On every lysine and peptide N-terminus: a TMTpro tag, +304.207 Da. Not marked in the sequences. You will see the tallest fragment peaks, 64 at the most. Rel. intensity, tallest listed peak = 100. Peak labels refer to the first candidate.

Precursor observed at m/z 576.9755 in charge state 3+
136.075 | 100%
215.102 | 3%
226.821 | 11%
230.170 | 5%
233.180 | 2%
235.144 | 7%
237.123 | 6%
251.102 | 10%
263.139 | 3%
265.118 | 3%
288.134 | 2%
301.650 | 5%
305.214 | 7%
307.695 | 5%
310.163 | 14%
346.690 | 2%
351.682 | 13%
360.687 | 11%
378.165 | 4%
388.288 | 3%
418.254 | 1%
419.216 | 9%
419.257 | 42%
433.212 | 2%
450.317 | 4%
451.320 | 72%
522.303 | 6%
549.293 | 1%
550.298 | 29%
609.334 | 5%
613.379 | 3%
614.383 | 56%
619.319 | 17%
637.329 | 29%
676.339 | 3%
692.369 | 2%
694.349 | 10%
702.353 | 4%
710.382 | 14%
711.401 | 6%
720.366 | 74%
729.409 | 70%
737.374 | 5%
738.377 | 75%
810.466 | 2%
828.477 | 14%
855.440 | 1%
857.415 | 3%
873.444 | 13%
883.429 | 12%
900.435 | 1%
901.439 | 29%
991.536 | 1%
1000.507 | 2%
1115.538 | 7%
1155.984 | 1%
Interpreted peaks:
mz,ion
136.08,imm Y
215.10,internal-VD
235.14,internal-YV-CO
237.12,internal-TY-CO
263.14,internal-YV
265.12,internal-TY
305.21,intact tag
307.70,y(2)^2
378.17,internal-YVD
419.26,b(1)
451.32,y(1)
522.30,a(2)
550.30,b(2)
609.33,a(3)
614.38,y(2)
619.32,b(3)-H2O
637.33,b(3)
710.38,a(4)
711.40,y(3)-H2O
720.37,b(4)-H2O
729.41,y(3)
738.38,b(4)
810.47,y(4)-H2O
828.48,y(4)
873.44,a(5)
883.43,b(5)-H2O
901.44,b(5)
991.54,y(5)
1000.51,b(6)
1115.54,b(7)
Peptide call: NMSTYVDYK - almost certain, 99%
Mods: only the fixed ones
Molecular formula: C65[13C]14H123N13[15N]4O23S
Theoretical neutral mass: 1727.9050 Da
Precursor mass error: -0.2 ppm
Matched intensity: 85%
Backbone bonds with an ion: 8 of 8
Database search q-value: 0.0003
Neutral mass: 1727.905 Da
Residues whose order the peaks leave open: none

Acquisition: Protein digestion was performed with trypsin. Tandem mass spectra were obtained on Orbitrap Fusion Lumos.